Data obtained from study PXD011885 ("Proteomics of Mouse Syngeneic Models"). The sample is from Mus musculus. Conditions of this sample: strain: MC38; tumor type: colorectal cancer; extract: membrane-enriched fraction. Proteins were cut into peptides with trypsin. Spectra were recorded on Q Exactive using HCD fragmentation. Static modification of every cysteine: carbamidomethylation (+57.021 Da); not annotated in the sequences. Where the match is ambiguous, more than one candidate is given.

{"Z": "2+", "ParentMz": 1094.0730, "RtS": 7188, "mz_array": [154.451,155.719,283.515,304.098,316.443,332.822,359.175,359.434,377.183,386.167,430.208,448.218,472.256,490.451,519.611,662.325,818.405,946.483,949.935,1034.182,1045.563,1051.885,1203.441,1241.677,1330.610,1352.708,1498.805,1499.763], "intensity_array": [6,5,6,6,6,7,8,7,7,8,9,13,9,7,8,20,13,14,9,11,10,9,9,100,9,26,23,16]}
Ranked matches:
1. ASAFALQEQPVVNAVIDDATK [0.90]
Formula: C96H155N25O33
Theoretical neutral mass: 2186.1219 Da
Bonds covered: 6 of 20
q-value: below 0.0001
Measured neutral mass: 2186.131 Da
Residues whose order the peaks leave open: A1-F4, L6-E8, Q9-V11, N13-V15, I16-K21
Annotation: y(6) at 662.325, y(9) at 946.483, y(10) at 1045.563, b(4) at 377.183, b(5) at 448.218, b(8) at 818.405, b(12) at 1241.677, y(13)-NH3 at 1352.708, b(4)-H2O at 359.175, b(5)-H2O at 430.208, QEQ internal at 386.167